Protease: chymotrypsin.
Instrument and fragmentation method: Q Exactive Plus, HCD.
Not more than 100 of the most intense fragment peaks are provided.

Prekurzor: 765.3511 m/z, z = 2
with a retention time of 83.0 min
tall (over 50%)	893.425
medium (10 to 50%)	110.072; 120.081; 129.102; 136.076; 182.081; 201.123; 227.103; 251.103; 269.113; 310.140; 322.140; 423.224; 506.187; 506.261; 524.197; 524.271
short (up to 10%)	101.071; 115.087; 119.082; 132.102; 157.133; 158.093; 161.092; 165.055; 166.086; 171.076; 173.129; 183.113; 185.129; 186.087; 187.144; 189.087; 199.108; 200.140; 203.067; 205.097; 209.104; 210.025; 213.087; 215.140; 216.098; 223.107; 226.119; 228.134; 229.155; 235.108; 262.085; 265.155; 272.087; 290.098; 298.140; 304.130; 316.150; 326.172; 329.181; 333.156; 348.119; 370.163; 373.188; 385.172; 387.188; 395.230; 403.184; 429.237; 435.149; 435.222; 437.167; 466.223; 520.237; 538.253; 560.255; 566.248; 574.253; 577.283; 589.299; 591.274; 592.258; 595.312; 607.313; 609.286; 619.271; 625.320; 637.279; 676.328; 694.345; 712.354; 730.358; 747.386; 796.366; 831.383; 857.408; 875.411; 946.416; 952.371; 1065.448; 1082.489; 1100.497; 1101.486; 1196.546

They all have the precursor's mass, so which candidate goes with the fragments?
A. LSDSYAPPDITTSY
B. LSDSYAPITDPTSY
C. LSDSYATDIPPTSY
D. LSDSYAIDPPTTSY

A. Matching the b and y ions to the spectrum gives 12 for A, 10 for B, 9 for C and 9 for D.

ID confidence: 99%
Explained peaks: 182.081 y1; 269.113 y2; 370.163 y3; 796.366 y7; 893.425 y8; 201.123 b2; 316.150 b3; 403.184 b4; 566.248 b5; 637.279 b6; 831.383 b8; 946.416 b9; 251.103 y2-H2O; 875.411 y8-H2O; 1196.546 y11-H2O; 183.113 b2-H2O; 298.140 b3-H2O; 385.172 b4-H2O; 619.271 b6-H2O; 173.129 a2; 538.253 a5; 609.286 a6; 272.087 int SDS-H2O; 290.098 int SDS; 304.130 int SYA-H2O; 310.140 int PPD; 322.140 int SYA; 326.172 int PDI; 423.224 int PPDI; 437.167 int DSYA; 524.271 int PPDIT; 625.320 int PPDITT; 136.076 imm. Y